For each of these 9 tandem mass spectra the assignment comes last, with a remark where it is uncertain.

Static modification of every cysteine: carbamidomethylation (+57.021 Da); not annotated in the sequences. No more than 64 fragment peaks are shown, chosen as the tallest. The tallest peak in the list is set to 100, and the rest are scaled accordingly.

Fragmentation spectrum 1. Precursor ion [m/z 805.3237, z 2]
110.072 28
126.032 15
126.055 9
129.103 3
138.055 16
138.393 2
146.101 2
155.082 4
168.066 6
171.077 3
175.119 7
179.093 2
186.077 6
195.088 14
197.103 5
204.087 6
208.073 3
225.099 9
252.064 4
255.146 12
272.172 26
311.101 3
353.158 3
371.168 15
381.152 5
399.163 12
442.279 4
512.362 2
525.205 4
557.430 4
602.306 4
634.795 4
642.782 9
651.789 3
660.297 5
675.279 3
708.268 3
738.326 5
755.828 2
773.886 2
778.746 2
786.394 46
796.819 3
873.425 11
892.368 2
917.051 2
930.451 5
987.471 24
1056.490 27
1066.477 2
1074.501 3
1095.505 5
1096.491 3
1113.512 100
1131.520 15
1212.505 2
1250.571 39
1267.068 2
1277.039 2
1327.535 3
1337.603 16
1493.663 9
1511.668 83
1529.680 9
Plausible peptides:
* SSSHGS[Phospho]GGSPSCGIPR	40%
* SSS[Phospho]HGSGGSPSCGIPR	35%
* S[Phospho]SSHGSGGSPSCGIPR	20%
Fragment assignments for the first candidate: imm H = 110.072, y1 = 175.119, HG internal = 195.088, SH-CO internal = 197.103, SH internal = 225.099, y2-NH3 = 255.146, y2 = 272.172, a4 = 371.168, b4-H2O = 381.152, b4 = 399.163, y4 = 442.279, b6-H3PO4 = 525.205, y5 = 602.306, y7 = 786.394, precursor-NH3++ = 796.819, y8 = 873.425, y9 = 930.451, y10 = 987.471, y11-H3PO4 = 1056.490, y12-H3PO4 = 1113.512, y13-H3PO4 = 1250.571, y14-H3PO4 = 1337.603

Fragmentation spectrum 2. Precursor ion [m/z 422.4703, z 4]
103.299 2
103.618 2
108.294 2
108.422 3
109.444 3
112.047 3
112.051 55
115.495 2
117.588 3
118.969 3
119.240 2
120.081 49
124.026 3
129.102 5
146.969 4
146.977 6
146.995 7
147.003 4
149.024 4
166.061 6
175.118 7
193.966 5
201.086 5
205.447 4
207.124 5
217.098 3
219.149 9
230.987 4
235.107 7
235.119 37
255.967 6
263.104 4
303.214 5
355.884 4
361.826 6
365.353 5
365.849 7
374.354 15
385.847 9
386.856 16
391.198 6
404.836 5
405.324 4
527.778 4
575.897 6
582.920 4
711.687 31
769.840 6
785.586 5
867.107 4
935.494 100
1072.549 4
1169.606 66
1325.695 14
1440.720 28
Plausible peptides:
* VFDGVPHPYDKEKR	99%
Modifications: none
Formula: C77H115N21O22
Mass error: -0.3 ppm
Bond coverage: 7 of 13
Species: Exaiptasia diaphana
Residues the ladder does not order: V1-F2, G4-V5, P8-E12
Fragment assignments: imm F = 120.081, y1 = 175.118, PH-CO internal = 207.124, a2 = 219.149, FD-CO internal = 235.107, PH internal = 235.119, FD internal = 263.104, y2 = 303.214, y8-H2O++ = 527.778, y7 = 935.494, y8 = 1072.549, y9 = 1169.606, y11 = 1325.695, y12 = 1440.720

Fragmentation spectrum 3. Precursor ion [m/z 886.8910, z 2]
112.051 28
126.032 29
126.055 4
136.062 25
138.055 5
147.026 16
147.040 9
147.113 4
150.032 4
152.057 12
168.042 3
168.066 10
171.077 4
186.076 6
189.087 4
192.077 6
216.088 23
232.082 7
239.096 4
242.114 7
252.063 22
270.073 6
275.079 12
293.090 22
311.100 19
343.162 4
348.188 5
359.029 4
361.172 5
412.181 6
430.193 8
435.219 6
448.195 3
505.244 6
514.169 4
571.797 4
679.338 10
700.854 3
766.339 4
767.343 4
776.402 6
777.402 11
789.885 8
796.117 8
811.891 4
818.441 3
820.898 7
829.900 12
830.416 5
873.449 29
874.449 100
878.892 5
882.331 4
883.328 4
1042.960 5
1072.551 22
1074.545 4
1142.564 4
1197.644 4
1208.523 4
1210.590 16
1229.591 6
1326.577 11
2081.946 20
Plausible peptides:
* STATSSS[Phospho]PTPPPFSSNK	70%
* STATSS[Phospho]SPTPPPFSSNK	10%
* something unlisted	20%
Fragment assignments for the first candidate: y1 = 147.113, b2-H2O = 171.077, b2 = 189.087, b3-H2O = 242.114, b4-H2O = 343.162, y3 = 348.188, b4 = 361.172, b5-H2O = 430.193, y4 = 435.219, y6 = 679.338, y8 = 873.449, b9-H2O = 882.331

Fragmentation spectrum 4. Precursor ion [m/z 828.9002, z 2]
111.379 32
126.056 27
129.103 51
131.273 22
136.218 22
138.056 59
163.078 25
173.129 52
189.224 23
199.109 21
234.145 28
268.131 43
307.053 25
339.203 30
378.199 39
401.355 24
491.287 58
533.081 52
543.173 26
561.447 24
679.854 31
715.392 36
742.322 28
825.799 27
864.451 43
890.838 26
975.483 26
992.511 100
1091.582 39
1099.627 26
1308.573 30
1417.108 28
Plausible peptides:
* SLS[Phospho]PTVQMIELGSSK	95%
Modifications: phosphorylation on S3
Formula: C67H118N17O27PS
Mass error: +1.0 ppm
Bond coverage: 6 of 14
Species: Exaiptasia diaphana
Residues the ladder does not order: S1-T5, M8-E10, G12-S13, S14-K15
Fragment assignments: y1-H2O = 129.103, a2 = 173.129, PT internal = 199.109, y2 = 234.145, y4 = 378.199, y5 = 491.287, y13-H3PO4++ = 679.854, y8 = 864.451, y9-NH3 = 975.483, y9 = 992.511, y10 = 1091.582

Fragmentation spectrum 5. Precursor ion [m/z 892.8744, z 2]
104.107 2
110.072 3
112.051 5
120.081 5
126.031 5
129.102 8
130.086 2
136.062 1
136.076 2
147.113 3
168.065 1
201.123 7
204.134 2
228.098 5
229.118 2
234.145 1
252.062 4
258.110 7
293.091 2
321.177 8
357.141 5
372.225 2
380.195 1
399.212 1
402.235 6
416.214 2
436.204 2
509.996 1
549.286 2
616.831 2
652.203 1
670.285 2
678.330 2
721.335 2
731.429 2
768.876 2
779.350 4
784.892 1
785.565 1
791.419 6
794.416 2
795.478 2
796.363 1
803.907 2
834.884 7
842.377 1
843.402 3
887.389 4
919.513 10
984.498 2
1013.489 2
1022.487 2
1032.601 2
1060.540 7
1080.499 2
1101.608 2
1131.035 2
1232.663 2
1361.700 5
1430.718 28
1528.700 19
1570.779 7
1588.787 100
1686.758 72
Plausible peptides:
* SAS[Phospho]EMS[Phospho]IKLEIDSSK	70%
* S[Phospho]ASEMS[Phospho]IKLEIDSSK	30%
Species: Exaiptasia diaphana
Fragment assignments for the first candidate: y1-H2O = 129.102, y1-NH3 = 130.086, y1 = 147.113, b3-H3PO4 = 228.098, y2 = 234.145, y3 = 321.177, b4-H3PO4 = 357.141, y4 = 436.204, y5 = 549.286, y11-H3PO4++ = 616.831, y6 = 678.330, y12-H2O++ = 721.335, y7 = 791.419, y8 = 919.513, y9 = 1032.601, y10-H3PO4 = 1101.608, y11-H3PO4 = 1232.663, y12-H3PO4 = 1361.700, y13-H3PO4 = 1528.700

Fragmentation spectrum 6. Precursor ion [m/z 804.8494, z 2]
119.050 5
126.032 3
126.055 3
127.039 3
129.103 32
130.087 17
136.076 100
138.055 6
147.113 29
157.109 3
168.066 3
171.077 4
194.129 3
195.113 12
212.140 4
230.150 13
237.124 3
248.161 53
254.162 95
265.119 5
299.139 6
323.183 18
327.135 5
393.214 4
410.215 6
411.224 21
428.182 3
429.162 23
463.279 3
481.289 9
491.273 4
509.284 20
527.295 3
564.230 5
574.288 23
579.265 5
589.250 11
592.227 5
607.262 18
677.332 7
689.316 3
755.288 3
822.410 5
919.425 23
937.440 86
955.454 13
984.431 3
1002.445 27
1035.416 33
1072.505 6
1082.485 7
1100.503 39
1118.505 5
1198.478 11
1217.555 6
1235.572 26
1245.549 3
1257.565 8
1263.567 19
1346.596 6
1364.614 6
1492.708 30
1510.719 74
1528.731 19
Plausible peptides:
* RPS[Phospho]SVPSEDYYTK	90%
* RPSS[Phospho]VPSEDYYTK	10%
Modifications: phosphorylation on S3
Formula: C67H102N17O27P
Mass error: -1.6 ppm
Bond coverage: 7 of 12
Residues the ladder does not order: R1-P2, S3-V5, P6-E8
Fragment assignments for the first candidate: y1-H2O = 129.103, y1-NH3 = 130.087, imm Y = 136.076, y1 = 147.113, y2-H2O = 230.150, YT-CO internal = 237.124, y2 = 248.161, b2 = 254.162, YT internal = 265.119, YY-CO internal = 299.139, b3-H3PO4 = 323.183, YY internal = 327.135, y3-H2O = 393.214, b4-H3PO4 = 410.215, y3 = 411.224, YYT internal = 428.182, PSED internal = 429.162, b5-H3PO4 = 509.284, y4 = 574.288, a5 = 579.265, b5-H2O = 589.250, PSEDY internal = 592.227, b5 = 607.262, y5 = 689.316, PSEDYY internal = 755.288, b8-H3PO4 = 822.410, b9-H3PO4 = 937.440, y8-H2O = 984.431, y8 = 1002.445, b9 = 1035.416, b10-H3PO4 = 1100.503, b10 = 1198.478, y11-H3PO4 = 1257.565, b11-H3PO4 = 1263.567, b12-H3PO4 = 1364.614

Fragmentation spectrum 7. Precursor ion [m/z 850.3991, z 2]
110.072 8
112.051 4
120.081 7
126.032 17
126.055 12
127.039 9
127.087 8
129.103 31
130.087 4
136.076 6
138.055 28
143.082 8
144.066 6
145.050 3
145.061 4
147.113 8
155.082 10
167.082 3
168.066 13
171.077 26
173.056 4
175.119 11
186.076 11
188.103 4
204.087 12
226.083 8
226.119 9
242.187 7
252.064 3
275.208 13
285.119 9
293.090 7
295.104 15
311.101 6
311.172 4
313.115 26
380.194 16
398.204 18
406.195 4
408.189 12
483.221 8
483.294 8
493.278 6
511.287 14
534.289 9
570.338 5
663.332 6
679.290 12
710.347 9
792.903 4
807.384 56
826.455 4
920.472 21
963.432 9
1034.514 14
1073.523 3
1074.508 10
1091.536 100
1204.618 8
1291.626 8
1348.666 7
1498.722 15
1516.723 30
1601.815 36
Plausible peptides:
* LS[Phospho]AGSIGNIGSEGSDKK	99%
Modifications: phosphorylation on S2
Formula: C66H115N20O30P
Mass error: +0.6 ppm
Bond coverage: 10 of 16
Residues the ladder does not order: L1-A3, G4-S5, G10-S11, G13-D15
Fragment assignments: y1-H2O = 129.103, y1-NH3 = 130.087, y1 = 147.113, y2 = 275.208, b4-H3PO4 = 311.172, b5-H3PO4 = 398.204, b6-H3PO4 = 511.287, y5 = 534.289, y6 = 663.332, y8 = 807.384, y9 = 920.472, y10 = 1034.514, y11-H2O = 1073.523, y11-NH3 = 1074.508, y11 = 1091.536, y12 = 1204.618, y14 = 1348.666

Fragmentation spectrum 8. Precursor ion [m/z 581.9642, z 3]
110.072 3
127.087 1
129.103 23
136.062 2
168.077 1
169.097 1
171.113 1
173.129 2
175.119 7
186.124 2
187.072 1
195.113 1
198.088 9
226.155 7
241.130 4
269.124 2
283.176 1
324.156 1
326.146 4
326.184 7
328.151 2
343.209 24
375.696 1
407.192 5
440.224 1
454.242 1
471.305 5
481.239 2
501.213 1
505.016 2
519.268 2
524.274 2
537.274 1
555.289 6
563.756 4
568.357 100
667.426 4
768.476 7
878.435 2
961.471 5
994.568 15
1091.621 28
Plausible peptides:
* AGS[Phospho]AGKTPPETVPKPAR	98%
Modifications: phosphorylation on S3
Formula: C72H123N22O26P
Mass error: -0.5 ppm
Bond coverage: 8 of 16
Residues the ladder does not order: A1-T7, P9-E10, P15-A16
Fragment assignments: PA internal = 169.097, y1 = 175.119, GK internal = 186.124, PP internal = 195.113, b3-H3PO4 = 198.088, PK internal = 226.155, b4-H3PO4 = 269.124, PPE internal = 324.156, b5-H3PO4 = 326.146, y3-NH3 = 326.184, PET internal = 328.151, y3 = 343.209, b6-H3PO4 = 454.242, y4 = 471.305, PPETV internal = 524.274, b7-H3PO4 = 555.289, y5 = 568.357, y6 = 667.426, y7 = 768.476, b10-H3PO4 = 878.435, y9 = 994.568, y10 = 1091.621

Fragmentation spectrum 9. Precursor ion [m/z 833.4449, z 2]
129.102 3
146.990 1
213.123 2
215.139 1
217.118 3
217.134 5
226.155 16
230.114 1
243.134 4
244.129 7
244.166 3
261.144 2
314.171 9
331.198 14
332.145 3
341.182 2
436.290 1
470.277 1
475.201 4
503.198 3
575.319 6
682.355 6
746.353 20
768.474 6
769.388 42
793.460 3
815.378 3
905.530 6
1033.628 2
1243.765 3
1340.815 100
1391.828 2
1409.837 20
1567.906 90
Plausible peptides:
* SAS[Phospho]PPIKHPIAQAIR	55%
* S[Phospho]ASPPIKHPIAQAIR	35%
Species: Exaiptasia diaphana
Fragment assignments for the first candidate: PPIK internal = 436.290, y4-NH3 = 470.277, y7 = 768.474, y8 = 905.530, y9 = 1033.628, y11 = 1243.765, y12 = 1340.815, y13-H3PO4 = 1409.837

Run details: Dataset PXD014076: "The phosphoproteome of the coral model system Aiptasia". Organism of origin: Exaiptasia diaphana. Urea lysis, FASP trypsin/Lys-C digestion, high pH reversed-phase fractionation, TiO2 phosphopeptide enrichment, nanoLC on C18 with Q Exactive HF (DDA) or Orbitrap Fusion Lumos (DIA). Enzyme used for proteolysis: trypsin. Fragment m/z values are singly charged equivalents where a charge could be assigned, and as recorded otherwise.